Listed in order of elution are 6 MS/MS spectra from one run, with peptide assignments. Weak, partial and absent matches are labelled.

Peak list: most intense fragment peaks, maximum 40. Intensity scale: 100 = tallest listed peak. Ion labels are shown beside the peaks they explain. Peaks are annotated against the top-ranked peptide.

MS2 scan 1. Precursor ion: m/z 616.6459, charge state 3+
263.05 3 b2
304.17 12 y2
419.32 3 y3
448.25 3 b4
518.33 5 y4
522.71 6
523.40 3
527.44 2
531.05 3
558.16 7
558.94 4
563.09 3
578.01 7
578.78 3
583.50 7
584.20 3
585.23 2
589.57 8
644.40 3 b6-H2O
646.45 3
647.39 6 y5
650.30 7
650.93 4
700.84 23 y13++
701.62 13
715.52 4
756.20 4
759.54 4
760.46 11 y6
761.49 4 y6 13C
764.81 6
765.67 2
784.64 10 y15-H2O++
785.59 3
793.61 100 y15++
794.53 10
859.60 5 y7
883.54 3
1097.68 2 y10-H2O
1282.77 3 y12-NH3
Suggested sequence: DM(+15.99)GQTIAAGKVLEVN(+0.98)ER (99%)
Modified residues: oxidation on M2 and deamidation on N15
Molecular formula: C76H130N22O29S
Bond coverage: 8 of 16

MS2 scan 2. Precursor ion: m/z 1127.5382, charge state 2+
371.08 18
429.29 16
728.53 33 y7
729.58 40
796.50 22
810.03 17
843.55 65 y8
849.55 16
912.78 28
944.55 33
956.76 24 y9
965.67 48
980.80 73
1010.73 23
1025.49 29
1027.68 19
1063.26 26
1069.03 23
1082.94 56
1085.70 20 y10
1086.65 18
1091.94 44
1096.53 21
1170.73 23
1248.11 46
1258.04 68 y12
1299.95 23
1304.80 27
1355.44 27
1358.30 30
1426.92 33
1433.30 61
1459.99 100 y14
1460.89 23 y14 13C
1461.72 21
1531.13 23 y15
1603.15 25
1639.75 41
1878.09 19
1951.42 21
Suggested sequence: TLYM(+15.99)QAASDGDELN(+0.98)GVGVIQR (65%) or TLYM(+15.99)QAASDGDELNGVGVIQ(+0.98)R (15%) or anything else (20%)

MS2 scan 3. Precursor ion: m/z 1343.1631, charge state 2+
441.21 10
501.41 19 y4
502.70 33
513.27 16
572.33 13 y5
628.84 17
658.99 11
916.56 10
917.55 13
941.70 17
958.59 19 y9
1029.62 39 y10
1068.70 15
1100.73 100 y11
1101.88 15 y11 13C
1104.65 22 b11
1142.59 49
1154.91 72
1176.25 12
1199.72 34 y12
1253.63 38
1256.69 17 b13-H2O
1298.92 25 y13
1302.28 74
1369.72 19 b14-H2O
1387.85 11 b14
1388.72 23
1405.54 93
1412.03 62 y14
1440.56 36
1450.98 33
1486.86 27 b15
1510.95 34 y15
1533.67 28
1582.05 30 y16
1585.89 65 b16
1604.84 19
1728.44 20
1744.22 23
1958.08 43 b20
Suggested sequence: NMITGASQADN(+0.98)AVLVVAADDGVAPQTR (40%) or NMITGASQ(+0.98)ADNAVLVVAADDGVAPQTR (25%) or N(+0.98)MITGASQADNAVLVVAADDGVAPQTR (25%) or anything else (10%)

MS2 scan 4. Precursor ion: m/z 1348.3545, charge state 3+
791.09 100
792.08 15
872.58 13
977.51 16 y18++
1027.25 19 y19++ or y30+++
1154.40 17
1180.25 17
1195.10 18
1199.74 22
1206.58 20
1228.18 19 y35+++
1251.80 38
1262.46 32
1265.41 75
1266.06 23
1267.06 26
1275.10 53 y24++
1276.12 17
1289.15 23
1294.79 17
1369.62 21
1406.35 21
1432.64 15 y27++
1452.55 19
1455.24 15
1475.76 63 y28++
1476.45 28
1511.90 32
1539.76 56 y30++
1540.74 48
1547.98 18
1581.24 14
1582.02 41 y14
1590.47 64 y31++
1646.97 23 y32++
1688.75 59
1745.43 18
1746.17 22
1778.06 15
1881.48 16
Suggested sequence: DFVKNM(+15.99)ITGASQADNAVLVVAADDGVAPQ(+0.98)TREHVFLAR (30%) or anything else (70%)

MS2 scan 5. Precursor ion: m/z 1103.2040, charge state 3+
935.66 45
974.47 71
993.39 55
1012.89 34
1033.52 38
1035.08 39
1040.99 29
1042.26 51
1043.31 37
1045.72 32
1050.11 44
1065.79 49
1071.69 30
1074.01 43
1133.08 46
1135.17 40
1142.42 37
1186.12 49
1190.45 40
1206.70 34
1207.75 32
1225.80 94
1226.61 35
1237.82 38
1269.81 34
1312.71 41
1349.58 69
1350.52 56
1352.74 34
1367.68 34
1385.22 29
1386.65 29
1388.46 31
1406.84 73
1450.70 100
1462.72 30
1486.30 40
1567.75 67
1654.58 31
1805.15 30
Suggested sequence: not identified

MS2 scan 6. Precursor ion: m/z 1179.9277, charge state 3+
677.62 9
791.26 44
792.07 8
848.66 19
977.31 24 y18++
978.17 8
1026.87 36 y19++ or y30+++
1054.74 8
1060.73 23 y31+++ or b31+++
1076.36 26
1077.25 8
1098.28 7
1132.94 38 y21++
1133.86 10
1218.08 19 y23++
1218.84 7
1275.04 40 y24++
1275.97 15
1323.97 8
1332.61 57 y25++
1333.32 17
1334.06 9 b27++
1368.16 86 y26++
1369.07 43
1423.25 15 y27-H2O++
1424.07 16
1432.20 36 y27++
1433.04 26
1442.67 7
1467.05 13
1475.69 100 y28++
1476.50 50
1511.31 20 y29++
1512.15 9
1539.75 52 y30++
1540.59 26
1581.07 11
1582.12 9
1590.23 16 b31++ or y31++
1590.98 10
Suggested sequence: NMITGASQADNAVLVVAADDGVAPQ(+0.98)TREHVFLAR (75%) or anything else (25%)

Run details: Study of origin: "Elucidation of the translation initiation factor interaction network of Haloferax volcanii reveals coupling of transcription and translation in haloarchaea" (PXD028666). The material is from Haloferax volcanii. Sample conditions: material: cytoplasmic extract, nickel affinity eluate; extract: His6-tag co-affinity isolation, tryptic digest. Proteolysis: trypsin. Recorded with CID fragmentation (instrument: LTQ Orbitrap Velos). Low-resolution MS/MS; allow 0.5 m/z on fragment masses.